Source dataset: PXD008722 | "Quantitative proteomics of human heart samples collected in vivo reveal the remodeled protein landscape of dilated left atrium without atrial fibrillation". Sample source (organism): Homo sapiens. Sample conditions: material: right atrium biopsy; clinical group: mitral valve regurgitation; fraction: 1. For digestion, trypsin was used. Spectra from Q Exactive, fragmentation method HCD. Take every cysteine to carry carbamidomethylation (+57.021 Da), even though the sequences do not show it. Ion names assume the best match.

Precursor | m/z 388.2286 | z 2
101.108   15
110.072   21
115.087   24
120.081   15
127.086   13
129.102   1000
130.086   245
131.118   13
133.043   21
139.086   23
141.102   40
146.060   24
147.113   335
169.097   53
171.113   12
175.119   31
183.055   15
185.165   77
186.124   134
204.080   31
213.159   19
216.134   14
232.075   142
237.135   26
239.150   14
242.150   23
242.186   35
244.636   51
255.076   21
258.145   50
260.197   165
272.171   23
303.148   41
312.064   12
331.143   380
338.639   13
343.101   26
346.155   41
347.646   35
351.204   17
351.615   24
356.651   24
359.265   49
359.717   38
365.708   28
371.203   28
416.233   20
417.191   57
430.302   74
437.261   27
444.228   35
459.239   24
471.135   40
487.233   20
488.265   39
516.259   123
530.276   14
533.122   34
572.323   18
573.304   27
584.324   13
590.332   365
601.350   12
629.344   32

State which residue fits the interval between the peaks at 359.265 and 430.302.
The gap comes to 71.037. The residue that fits is alanine (A), residue mass 71.037.

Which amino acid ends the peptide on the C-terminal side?
Lysine, symbol K.

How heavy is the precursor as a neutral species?
The m/z less the proton mass (1.00728), all multiplied by 2, is 774.443 Da.

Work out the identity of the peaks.
101.108 = Imm-K, 129.102 = y1-H2O, 130.086 = y1-NH3, 133.043 = Imm-C(cam), 147.113 = y1, 169.097 = b2-NH3, 186.124 = b2, 242.186 = y2-H2O, 260.197 = y2, 331.143 = internal-CAV, 346.155 = b3, 351.204 = y6-NH3²⁺, 359.265 = y3, 359.717 = y6²⁺, 417.191 = b4, 430.302 = y4, 444.228 = internal-CAVI, 459.239 = internal-KCAV, 488.265 = a5, 516.259 = b5, 573.304 = y5-NH3, 590.332 = y5, 601.350 = a6, 629.344 = b6

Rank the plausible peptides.
1. GKCAVIK 99%

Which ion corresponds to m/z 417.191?
The annotation at m/z 417.191 is b4, which stands for the first 4 residues (GKCA), charge 1+.

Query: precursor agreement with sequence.
Compared with the calculated m/z (388.2284), the error amounts to +0.6 ppm.